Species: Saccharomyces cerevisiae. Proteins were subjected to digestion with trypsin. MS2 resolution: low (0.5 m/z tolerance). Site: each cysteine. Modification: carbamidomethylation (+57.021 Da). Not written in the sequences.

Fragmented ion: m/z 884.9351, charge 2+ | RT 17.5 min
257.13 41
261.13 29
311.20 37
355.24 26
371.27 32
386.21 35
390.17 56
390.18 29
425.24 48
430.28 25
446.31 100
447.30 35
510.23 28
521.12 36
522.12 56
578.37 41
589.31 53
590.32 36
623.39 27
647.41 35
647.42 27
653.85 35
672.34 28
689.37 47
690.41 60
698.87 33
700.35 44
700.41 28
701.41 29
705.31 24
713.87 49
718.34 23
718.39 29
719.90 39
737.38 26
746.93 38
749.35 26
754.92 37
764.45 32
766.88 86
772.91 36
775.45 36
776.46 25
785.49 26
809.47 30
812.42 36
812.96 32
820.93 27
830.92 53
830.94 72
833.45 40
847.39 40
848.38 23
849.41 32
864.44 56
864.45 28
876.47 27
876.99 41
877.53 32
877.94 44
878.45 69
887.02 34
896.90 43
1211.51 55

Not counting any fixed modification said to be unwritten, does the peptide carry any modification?
No, nothing to report.

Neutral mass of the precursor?
The value is 1767.856 Da, the product of (m/z − 1.00728) and 2.

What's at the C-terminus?
The residue is lysine (K).

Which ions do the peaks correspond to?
{"y4": 446.31, "y7": 809.47, "y13²⁺": 754.92, "b2": 261.13, "b3": 390.17, "b5": 589.31, "b6": 718.39, "b7": 847.39, "b6-H2O": 700.35, "y12²⁺ or a6": 690.41, "y4 M+1": 447.30, "b7 M+1": 848.38}

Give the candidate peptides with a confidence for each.
- MEEAKEELYSIIGEK [0.99]

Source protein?
ADP-ribosylation factor 3 (ARF3, P40994), residues 100 to 114.

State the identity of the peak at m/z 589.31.
The peak at m/z 589.31 is b5: the first 5 residues (MEEAK), charge 1+.

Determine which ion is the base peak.
The peak at m/z 446.31 is the ion y4, which here means the last 4 residues (IGEK), charge 1+.